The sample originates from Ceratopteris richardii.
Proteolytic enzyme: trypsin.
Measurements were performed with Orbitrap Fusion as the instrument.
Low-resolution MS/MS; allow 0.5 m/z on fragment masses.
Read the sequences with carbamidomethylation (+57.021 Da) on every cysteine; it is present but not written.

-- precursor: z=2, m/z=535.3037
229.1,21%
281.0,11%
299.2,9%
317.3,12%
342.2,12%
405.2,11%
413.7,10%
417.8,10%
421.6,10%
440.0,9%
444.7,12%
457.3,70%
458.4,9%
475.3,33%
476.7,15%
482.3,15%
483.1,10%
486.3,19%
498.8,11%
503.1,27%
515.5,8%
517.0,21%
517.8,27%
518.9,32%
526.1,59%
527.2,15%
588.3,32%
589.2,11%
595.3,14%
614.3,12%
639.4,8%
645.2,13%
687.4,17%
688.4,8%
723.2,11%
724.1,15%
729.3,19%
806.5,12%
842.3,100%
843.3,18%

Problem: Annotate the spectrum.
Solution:
m/z 457.3: y9 2+
m/z 526.1: precursor-H2O 2+
m/z 475.3: y5
m/z 588.3: y6
m/z 229.1: y2-NH3 or y5-H2O 2+
m/z 687.4: y7
m/z 482.3: b5
m/z 595.3: b6
m/z 317.3: y3
m/z 589.2: y6 isotope
m/z 299.2: y3-H2O
m/z 688.4: y7 isotope

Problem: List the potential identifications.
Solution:
1) VGPEVLGTAAR: near certain

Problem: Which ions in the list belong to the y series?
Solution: y3, y5, y6, y7 and y9.

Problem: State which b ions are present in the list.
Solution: b5 and b6.

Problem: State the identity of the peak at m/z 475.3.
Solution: The peak at m/z 475.3 comes from y5, that is, the last 5 residues (GTAAR), charge 1+.

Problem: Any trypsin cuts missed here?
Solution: Missed cleavages: none.